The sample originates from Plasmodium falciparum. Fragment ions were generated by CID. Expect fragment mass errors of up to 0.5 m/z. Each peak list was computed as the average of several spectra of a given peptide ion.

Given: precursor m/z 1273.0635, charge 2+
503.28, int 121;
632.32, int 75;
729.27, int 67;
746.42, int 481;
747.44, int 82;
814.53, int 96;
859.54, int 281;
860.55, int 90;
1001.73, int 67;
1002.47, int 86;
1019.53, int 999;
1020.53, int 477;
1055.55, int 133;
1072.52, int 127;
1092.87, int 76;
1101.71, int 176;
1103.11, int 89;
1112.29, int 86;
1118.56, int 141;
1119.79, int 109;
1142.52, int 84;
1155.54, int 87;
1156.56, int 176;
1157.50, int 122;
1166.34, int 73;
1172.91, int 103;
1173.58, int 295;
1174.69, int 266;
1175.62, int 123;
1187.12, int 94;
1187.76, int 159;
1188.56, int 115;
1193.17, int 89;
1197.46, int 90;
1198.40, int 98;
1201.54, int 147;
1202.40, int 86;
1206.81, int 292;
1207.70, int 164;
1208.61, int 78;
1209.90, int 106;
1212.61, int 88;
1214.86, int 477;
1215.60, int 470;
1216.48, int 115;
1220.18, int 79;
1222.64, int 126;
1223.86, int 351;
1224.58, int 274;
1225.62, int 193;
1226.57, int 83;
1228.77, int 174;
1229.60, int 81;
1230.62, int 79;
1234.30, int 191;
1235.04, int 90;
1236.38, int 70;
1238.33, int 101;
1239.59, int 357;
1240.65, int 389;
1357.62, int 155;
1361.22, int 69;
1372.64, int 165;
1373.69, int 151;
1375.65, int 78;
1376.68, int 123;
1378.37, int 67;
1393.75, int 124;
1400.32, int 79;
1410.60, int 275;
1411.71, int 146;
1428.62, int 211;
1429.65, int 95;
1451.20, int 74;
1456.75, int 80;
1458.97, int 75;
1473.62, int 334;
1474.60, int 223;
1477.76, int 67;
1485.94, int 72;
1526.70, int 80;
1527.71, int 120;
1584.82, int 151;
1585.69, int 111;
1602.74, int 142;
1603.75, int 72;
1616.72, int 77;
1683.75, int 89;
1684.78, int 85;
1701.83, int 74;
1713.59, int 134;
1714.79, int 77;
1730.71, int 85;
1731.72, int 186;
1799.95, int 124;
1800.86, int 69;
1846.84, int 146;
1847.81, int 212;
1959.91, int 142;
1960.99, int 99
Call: NILNMLDEETS[Phospho]SVC[Carbamidomethyl]INENLEK [60%] or NILNMLDEETSS[Phospho]VC[Carbamidomethyl]INENLEK [35%]
Peaks accounted for (best match): y4+ 503.28 | y5+ 632.32 | y6+ 746.42 | y6+ isotope 747.44 | b7+ 814.53 | y7+ 859.54 | y7+ isotope 860.55 | y8-NH3+ 1002.47 | y8+ 1019.53 | y8+ isotope 1020.53 | b9-NH3+ 1055.55 | b9+ 1072.52 | y18++ 1103.11 | y9+ 1118.56 | b10-H2O+ 1155.54 | b10-NH3+ 1156.56 | b10-NH3+ isotope 1157.50 | b10+ 1173.58 | b10+ isotope 1174.69 | precursor-H3PO4++ 1223.86 | y11+ 1372.64 | y11+ isotope 1373.69 | y12-H3PO4+ 1375.65 | b12-NH3+ 1410.60 | b12-NH3+ isotope 1411.71 | b13-H3PO4+ 1428.62 | b13-H3PO4+ isotope 1429.65 | y12+ 1473.62 | y12+ isotope 1474.60 | b13+ 1526.70 | y13+ 1602.74 | y13+ isotope 1603.75 | b15-H3PO4+ 1701.83 | y14+ 1731.72 | b15+ 1799.95 | b15+ isotope 1800.86 | y15+ 1846.84 | y16+ 1959.91 | y16+ isotope 1960.99